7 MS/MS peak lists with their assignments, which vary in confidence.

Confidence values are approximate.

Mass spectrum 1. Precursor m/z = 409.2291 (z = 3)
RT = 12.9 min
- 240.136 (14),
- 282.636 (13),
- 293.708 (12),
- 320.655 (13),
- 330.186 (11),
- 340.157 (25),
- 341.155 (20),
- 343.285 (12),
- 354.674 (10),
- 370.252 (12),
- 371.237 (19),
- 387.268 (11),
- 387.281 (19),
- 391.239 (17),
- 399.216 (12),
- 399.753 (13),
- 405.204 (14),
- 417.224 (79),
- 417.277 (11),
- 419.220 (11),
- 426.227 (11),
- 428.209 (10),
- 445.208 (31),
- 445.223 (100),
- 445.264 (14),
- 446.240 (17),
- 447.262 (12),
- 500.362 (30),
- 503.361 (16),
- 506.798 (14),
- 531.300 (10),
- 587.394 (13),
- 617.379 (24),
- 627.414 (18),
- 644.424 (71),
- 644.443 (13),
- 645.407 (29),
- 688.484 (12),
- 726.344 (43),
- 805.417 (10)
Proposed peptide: [Carbamidomethyl]-RGSSHGSLLVR - 0.30; another sequence or form - 0.70
Annotated peaks:
- 240.136 (14) <unassigned>,
- 282.636 (13) <b5-H2O(2+)>,
- 293.708 (12) <unassigned>,
- 320.655 (13) <unassigned>,
- 330.186 (11) <a3>,
- 340.157 (25) <unassigned>,
- 341.155 (20) <b3-NH3>,
- 343.285 (12) <unassigned>,
- 354.674 (10) <unassigned>,
- 370.252 (12) <y3-NH3>,
- 371.237 (19) <unassigned>,
- 387.268 (11) <y3>,
- 387.281 (19) <unassigned>,
- 391.239 (17) <y7(2+)>,
- 399.216 (12) <unassigned>,
- 399.753 (13) <unassigned>,
- 405.204 (14) <unassigned>,
- 417.224 (79) <a4>,
- 417.277 (11) <unassigned>,
- 419.220 (11) <unassigned>,
- 426.227 (11) <unassigned>,
- 428.209 (10) <unassigned>,
- 445.208 (31) <b4>,
- 445.223 (100) <unassigned>,
- 445.264 (14) <unassigned>,
- 446.240 (17) <unassigned>,
- 447.262 (12) <unassigned>,
- 500.362 (30) <y4>,
- 503.361 (16) <unassigned>,
- 506.798 (14) <unassigned>,
- 531.300 (10) <unassigned>,
- 587.394 (13) <y5>,
- 617.379 (24) <unassigned>,
- 627.414 (18) <unassigned>,
- 644.424 (71) <unassigned>,
- 644.443 (13) <unassigned>,
- 645.407 (29) <unassigned>,
- 688.484 (12) <unassigned>,
- 726.344 (43) <unassigned>,
- 805.417 (10) <unassigned>

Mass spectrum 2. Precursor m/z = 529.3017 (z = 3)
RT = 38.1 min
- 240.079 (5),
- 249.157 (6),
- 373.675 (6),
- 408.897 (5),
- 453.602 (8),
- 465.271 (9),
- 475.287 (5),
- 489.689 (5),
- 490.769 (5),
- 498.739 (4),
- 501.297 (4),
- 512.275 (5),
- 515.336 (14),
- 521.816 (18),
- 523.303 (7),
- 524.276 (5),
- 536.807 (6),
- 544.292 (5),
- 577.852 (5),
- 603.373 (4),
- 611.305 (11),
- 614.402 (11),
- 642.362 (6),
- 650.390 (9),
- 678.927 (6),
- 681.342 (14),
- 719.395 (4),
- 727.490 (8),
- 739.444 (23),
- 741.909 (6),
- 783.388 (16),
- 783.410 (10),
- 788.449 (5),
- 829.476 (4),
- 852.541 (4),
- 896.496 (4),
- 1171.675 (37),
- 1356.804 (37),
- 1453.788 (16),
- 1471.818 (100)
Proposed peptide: IDGKEIARVEWIR as its M+1 isotope - 0.80; another sequence or form - 0.20
Annotated peaks:
- 240.079 (5) <unassigned>,
- 249.157 (6) <unassigned>,
- 373.675 (6) <unassigned>,
- 408.897 (5) <unassigned>,
- 453.602 (8) <unassigned>,
- 465.271 (9) <y7(2+)>,
- 475.287 (5) <unassigned>,
- 489.689 (5) <unassigned>,
- 490.769 (5) <unassigned>,
- 498.739 (4) <unassigned>,
- 501.297 (4) <unassigned>,
- 512.275 (5) <unassigned>,
- 515.336 (14) <unassigned>,
- 521.816 (18) <y8(2+)>,
- 523.303 (7) <p-NH3(3+)>,
- 524.276 (5) <unassigned>,
- 536.807 (6) <unassigned>,
- 544.292 (5) <unassigned>,
- 577.852 (5) <unassigned>,
- 603.373 (4) <unassigned>,
- 611.305 (11) <unassigned>,
- 614.402 (11) <unassigned>,
- 642.362 (6) <unassigned>,
- 650.390 (9) <y10(2+)>,
- 678.927 (6) <unassigned>,
- 681.342 (14) <unassigned>,
- 719.395 (4) <unassigned>,
- 727.490 (8) <unassigned>,
- 739.444 (23) <unassigned>,
- 741.909 (6) <unassigned>,
- 783.388 (16) <unassigned>,
- 783.410 (10) <unassigned>,
- 788.449 (5) <unassigned>,
- 829.476 (4) <unassigned>,
- 852.541 (4) <unassigned>,
- 896.496 (4) <unassigned>,
- 1171.675 (37) <y9>,
- 1356.804 (37) <y11>,
- 1453.788 (16) <y12-H2O>,
- 1471.818 (100) <y12>

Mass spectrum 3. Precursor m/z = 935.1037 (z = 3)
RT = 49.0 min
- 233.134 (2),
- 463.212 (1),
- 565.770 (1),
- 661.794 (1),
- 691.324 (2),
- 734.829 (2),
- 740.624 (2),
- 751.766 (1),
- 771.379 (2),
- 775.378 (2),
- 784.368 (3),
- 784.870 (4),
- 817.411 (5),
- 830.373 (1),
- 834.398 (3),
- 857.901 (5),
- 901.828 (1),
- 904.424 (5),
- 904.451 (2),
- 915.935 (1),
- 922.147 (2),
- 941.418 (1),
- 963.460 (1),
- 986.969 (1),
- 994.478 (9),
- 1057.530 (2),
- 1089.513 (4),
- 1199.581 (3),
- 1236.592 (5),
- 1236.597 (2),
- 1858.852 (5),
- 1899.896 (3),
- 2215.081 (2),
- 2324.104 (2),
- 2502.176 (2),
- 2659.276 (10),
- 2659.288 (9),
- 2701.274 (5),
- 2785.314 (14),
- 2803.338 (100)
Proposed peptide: SGPYGQTFRPDN[Deamidated]FVFGQSGAGNNWAK - 0.75; another sequence or form - 0.25
Annotated peaks:
- 233.134 (2) <unassigned>,
- 463.212 (1) <unassigned>,
- 565.770 (1) <unassigned>,
- 661.794 (1) <unassigned>,
- 691.324 (2) <unassigned>,
- 734.829 (2) <b13(2+)>,
- 740.624 (2) <unassigned>,
- 751.766 (1) <unassigned>,
- 771.379 (2) <unassigned>,
- 775.378 (2) <unassigned>,
- 784.368 (3) <b14(2+)>,
- 784.870 (4) <b14(2+) iso1>,
- 817.411 (5) <y8>,
- 830.373 (1) <unassigned>,
- 834.398 (3) <unassigned>,
- 857.901 (5) <b15(2+)>,
- 901.828 (1) <unassigned>,
- 904.424 (5) <y9>,
- 904.451 (2) <unassigned>,
- 915.935 (1) <unassigned>,
- 922.147 (2) <unassigned>,
- 941.418 (1) <b17-H2O(2+)>,
- 963.460 (1) <unassigned>,
- 986.969 (1) <unassigned>,
- 994.478 (9) <b9>,
- 1057.530 (2) <unassigned>,
- 1089.513 (4) <y11>,
- 1199.581 (3) <unassigned>,
- 1236.592 (5) <y12>,
- 1236.597 (2) <unassigned>,
- 1858.852 (5) <unassigned>,
- 1899.896 (3) <b17>,
- 2215.081 (2) <unassigned>,
- 2324.104 (2) <y21-H2O>,
- 2502.176 (2) <unassigned>,
- 2659.276 (10) <y24>,
- 2659.288 (9) <unassigned>,
- 2701.274 (5) <unassigned>,
- 2785.314 (14) <unassigned>,
- 2803.338 (100) <unassigned>

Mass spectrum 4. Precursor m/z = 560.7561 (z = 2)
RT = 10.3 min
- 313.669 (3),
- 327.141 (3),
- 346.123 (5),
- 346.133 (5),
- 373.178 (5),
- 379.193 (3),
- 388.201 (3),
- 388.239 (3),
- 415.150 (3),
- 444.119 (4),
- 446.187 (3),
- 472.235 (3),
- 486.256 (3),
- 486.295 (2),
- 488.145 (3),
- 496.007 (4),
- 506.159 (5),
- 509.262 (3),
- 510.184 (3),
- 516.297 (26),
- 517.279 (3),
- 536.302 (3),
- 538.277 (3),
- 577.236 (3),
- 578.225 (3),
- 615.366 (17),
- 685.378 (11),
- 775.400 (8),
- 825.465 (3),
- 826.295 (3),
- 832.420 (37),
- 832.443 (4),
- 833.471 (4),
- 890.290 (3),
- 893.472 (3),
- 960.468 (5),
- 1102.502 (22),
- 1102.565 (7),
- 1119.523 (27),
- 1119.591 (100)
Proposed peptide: C[Carbamidomethyl]QGC[Carbamidomethyl]VGAVNR - 0.99
Formula: C42H73N17O15S2
Annotated peaks:
- 313.669 (3) <unassigned>,
- 327.141 (3) <unassigned>,
- 346.123 (5) <b3>,
- 346.133 (5) <unassigned>,
- 373.178 (5) <unassigned>,
- 379.193 (3) <unassigned>,
- 388.201 (3) <y7(2+)>,
- 388.239 (3) <y3>,
- 415.150 (3) <unassigned>,
- 444.119 (4) <unassigned>,
- 446.187 (3) <unassigned>,
- 472.235 (3) <y9-NH3(2+)>,
- 486.256 (3) <unassigned>,
- 486.295 (2) <unassigned>,
- 488.145 (3) <b4-H2O>,
- 496.007 (4) <unassigned>,
- 506.159 (5) <b4>,
- 509.262 (3) <unassigned>,
- 510.184 (3) <unassigned>,
- 516.297 (26) <y5>,
- 517.279 (3) <unassigned>,
- 536.302 (3) <unassigned>,
- 538.277 (3) <unassigned>,
- 577.236 (3) <unassigned>,
- 578.225 (3) <unassigned>,
- 615.366 (17) <y6>,
- 685.378 (11) <unassigned>,
- 775.400 (8) <y7>,
- 825.465 (3) <unassigned>,
- 826.295 (3) <unassigned>,
- 832.420 (37) <y8>,
- 832.443 (4) <unassigned>,
- 833.471 (4) <unassigned>,
- 890.290 (3) <unassigned>,
- 893.472 (3) <unassigned>,
- 960.468 (5) <unassigned>,
- 1102.502 (22) <unassigned>,
- 1102.565 (7) <unassigned>,
- 1119.523 (27) <unassigned>,
- 1119.591 (100) <unassigned>

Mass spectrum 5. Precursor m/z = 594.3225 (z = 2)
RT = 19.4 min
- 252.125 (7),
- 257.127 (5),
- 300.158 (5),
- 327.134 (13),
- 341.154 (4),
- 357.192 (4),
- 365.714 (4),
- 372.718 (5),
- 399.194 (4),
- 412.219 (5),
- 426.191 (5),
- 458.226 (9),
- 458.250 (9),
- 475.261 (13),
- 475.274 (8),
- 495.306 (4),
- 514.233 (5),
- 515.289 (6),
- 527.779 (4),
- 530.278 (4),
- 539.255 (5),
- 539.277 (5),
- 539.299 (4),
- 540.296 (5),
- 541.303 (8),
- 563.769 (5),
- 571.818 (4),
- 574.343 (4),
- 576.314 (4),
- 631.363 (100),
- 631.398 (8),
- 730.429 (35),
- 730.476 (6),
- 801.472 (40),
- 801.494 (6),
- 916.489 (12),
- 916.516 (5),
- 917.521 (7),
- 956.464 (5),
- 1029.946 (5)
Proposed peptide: GTLDAVGVK[Carbamidomethyl]DR - 0.55; GTLDAVGVKD[Carbamidomethyl]R - 0.20; another sequence or form - 0.25
The peaks do not settle the modification site.
Annotated peaks for the leading candidate:
- 252.125 (7) <unassigned>,
- 257.127 (5) <unassigned>,
- 300.158 (5) <internal LDA>,
- 327.134 (13) <unassigned>,
- 341.154 (4) <unassigned>,
- 357.192 (4) <unassigned>,
- 365.714 (4) <y6(2+)>,
- 372.718 (5) <unassigned>,
- 399.194 (4) <unassigned>,
- 412.219 (5) <unassigned>,
- 426.191 (5) <unassigned>,
- 458.226 (9) <b5>,
- 458.250 (9) <unassigned>,
- 475.261 (13) <y3>,
- 475.274 (8) <unassigned>,
- 495.306 (4) <unassigned>,
- 514.233 (5) <unassigned>,
- 515.289 (6) <y9(2+)>,
- 527.779 (4) <unassigned>,
- 530.278 (4) <unassigned>,
- 539.255 (5) <unassigned>,
- 539.277 (5) <b6-H2O>,
- 539.299 (4) <unassigned>,
- 540.296 (5) <unassigned>,
- 541.303 (8) <unassigned>,
- 563.769 (5) <unassigned>,
- 571.818 (4) <unassigned>,
- 574.343 (4) <unassigned>,
- 576.314 (4) <unassigned>,
- 631.363 (100) <y5>,
- 631.398 (8) <unassigned>,
- 730.429 (35) <y6>,
- 730.476 (6) <unassigned>,
- 801.472 (40) <y7>,
- 801.494 (6) <unassigned>,
- 916.489 (12) <y8>,
- 916.516 (5) <unassigned>,
- 917.521 (7) <unassigned>,
- 956.464 (5) <unassigned>,
- 1029.946 (5) <unassigned>

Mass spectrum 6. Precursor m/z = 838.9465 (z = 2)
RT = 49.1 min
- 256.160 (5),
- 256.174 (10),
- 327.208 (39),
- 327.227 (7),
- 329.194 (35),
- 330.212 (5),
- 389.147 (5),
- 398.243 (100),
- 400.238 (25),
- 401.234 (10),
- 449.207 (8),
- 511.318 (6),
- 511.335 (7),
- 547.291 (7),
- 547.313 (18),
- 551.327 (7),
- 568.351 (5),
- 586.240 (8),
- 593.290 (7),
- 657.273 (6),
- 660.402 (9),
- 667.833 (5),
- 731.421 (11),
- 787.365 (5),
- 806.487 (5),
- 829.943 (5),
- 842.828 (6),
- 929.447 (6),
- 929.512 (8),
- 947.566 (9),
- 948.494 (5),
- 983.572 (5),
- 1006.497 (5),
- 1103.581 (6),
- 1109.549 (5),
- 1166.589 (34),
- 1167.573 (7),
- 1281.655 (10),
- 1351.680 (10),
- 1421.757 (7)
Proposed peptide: [Carbamidomethyl]-VVAALGYDNGIFAPGR - 0.75; another sequence or form - 0.25
Annotated peaks:
- 256.160 (5) <unassigned>,
- 256.174 (10) <unassigned>,
- 327.208 (39) <b3>,
- 327.227 (7) <unassigned>,
- 329.194 (35) <y3>,
- 330.212 (5) <unassigned>,
- 389.147 (5) <unassigned>,
- 398.243 (100) <b4>,
- 400.238 (25) <y4>,
- 401.234 (10) <unassigned>,
- 449.207 (8) <internal LGYD>,
- 511.318 (6) <b5>,
- 511.335 (7) <unassigned>,
- 547.291 (7) <y5>,
- 547.313 (18) <unassigned>,
- 551.327 (7) <unassigned>,
- 568.351 (5) <b6>,
- 586.240 (8) <unassigned>,
- 593.290 (7) <unassigned>,
- 657.273 (6) <unassigned>,
- 660.402 (9) <y6>,
- 667.833 (5) <unassigned>,
- 731.421 (11) <b7>,
- 787.365 (5) <unassigned>,
- 806.487 (5) <unassigned>,
- 829.943 (5) <p-H2O(2+)>,
- 842.828 (6) <unassigned>,
- 929.447 (6) <y9-NH3>,
- 929.512 (8) <unassigned>,
- 947.566 (9) <unassigned>,
- 948.494 (5) <unassigned>,
- 983.572 (5) <unassigned>,
- 1006.497 (5) <unassigned>,
- 1103.581 (6) <unassigned>,
- 1109.549 (5) <y10>,
- 1166.589 (34) <y11>,
- 1167.573 (7) <unassigned>,
- 1281.655 (10) <unassigned>,
- 1351.680 (10) <unassigned>,
- 1421.757 (7) <y14>

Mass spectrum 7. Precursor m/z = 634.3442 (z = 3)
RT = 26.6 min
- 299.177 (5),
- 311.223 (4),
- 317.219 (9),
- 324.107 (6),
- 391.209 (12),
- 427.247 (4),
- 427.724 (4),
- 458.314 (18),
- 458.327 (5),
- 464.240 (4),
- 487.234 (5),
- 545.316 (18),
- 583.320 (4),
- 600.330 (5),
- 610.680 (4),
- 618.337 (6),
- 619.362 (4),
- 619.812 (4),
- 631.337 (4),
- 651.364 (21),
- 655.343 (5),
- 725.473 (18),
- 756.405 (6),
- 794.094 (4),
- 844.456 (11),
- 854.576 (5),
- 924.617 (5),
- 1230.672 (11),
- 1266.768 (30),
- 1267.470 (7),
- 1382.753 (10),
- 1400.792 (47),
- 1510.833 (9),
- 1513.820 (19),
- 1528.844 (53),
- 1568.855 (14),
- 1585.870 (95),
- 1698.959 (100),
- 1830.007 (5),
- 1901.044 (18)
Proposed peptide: AMIGQVAGGGRTEKPM[Carbamidomethyl]LK - 0.20; AMIGQVAGGGRTEKPMLK[Carbamidomethyl] - 0.15; another sequence or form - 0.65
The peaks do not settle the modification site.
Annotated peaks for the leading candidate:
- 299.177 (5) <internal IGQ>,
- 311.223 (4) <unassigned>,
- 317.219 (9) <unassigned>,
- 324.107 (6) <unassigned>,
- 391.209 (12) <unassigned>,
- 427.247 (4) <unassigned>,
- 427.724 (4) <unassigned>,
- 458.314 (18) <unassigned>,
- 458.327 (5) <unassigned>,
- 464.240 (4) <unassigned>,
- 487.234 (5) <unassigned>,
- 545.316 (18) <y4>,
- 583.320 (4) <unassigned>,
- 600.330 (5) <b6>,
- 610.680 (4) <unassigned>,
- 618.337 (6) <unassigned>,
- 619.362 (4) <unassigned>,
- 619.812 (4) <unassigned>,
- 631.337 (4) <unassigned>,
- 651.364 (21) <y12(2+)>,
- 655.343 (5) <unassigned>,
- 725.473 (18) <unassigned>,
- 756.405 (6) <y14-NH3(2+)>,
- 794.094 (4) <unassigned>,
- 844.456 (11) <unassigned>,
- 854.576 (5) <unassigned>,
- 924.617 (5) <unassigned>,
- 1230.672 (11) <y11>,
- 1266.768 (30) <unassigned>,
- 1267.470 (7) <unassigned>,
- 1382.753 (10) <unassigned>,
- 1400.792 (47) <y13>,
- 1510.833 (9) <y14-H2O>,
- 1513.820 (19) <unassigned>,
- 1528.844 (53) <y14>,
- 1568.855 (14) <y15-NH3>,
- 1585.870 (95) <y15>,
- 1698.959 (100) <y16>,
- 1830.007 (5) <y17>,
- 1901.044 (18) <p>

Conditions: In terms of species, the sample is from Arabidopsis thaliana. Sample details: material: seedlings; time: 10 days; extract: anti-GFP immunoprecipitation. Digest: trypsin. Mass spectrometer: timsTOF Pro. Fragmentation method: CID.